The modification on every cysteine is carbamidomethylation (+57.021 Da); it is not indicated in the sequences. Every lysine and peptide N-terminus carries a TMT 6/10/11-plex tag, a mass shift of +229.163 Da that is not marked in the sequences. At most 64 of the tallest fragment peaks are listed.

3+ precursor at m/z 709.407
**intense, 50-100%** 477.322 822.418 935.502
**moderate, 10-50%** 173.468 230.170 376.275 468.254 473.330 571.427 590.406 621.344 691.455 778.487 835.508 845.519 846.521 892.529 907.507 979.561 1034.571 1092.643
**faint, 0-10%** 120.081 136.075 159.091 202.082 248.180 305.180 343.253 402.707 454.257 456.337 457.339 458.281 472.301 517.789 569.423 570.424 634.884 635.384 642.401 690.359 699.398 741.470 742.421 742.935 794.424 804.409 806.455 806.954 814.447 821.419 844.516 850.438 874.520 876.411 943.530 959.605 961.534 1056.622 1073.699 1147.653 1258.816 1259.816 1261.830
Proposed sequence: DLYSNIVLSGGSTLTK
Certainty: 98%
PTMs: only the fixed ones; Formula: C89[13C]8H162N20[15N]2O30; Theoretical neutral mass: 2125.2036 Da; Share of listed intensity explained: 65%; Bonds covered: 13 of 15; Protein match: Centractin (CTHT_0062690, G0SE70); Protein positions: 285-300; Measured neutral mass: 2125.199 Da; Residues the ladder does not order: D1-L2, S4-N5
Peak labels:
822.418 b5
935.502 b6
477.322 y2
1034.571 b7
376.275 y1
979.561 y8
590.406 y3
892.529 y7
230.170 cleaved tag
691.455 y4
1092.643 y9
835.508 y6
621.344 b3
778.487 y5
907.507 a6
136.075 imm. Y
1147.653 b8
458.281 b2
804.409 b5-H2O
202.082 int. SN
690.359 b4-H2O
794.424 a5
874.520 y7-H2O

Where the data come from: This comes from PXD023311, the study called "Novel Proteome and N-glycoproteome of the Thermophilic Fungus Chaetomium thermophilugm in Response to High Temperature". Organism of origin: Thermochaetoides thermophila. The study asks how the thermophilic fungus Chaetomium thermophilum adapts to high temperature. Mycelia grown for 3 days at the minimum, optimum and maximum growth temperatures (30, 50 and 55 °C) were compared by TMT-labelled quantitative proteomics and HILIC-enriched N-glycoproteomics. The sample: strain: CGMCC 3.17990; material: mycelium; medium: CCM medium; time: 3 days growth; temperature: 30, 50 and 55 °C mixed in one TMT set; fraction: 18. The proteins had been digested by trypsin. Peptides were fragmented with HCD and the spectra were recorded on Q Exactive Plus.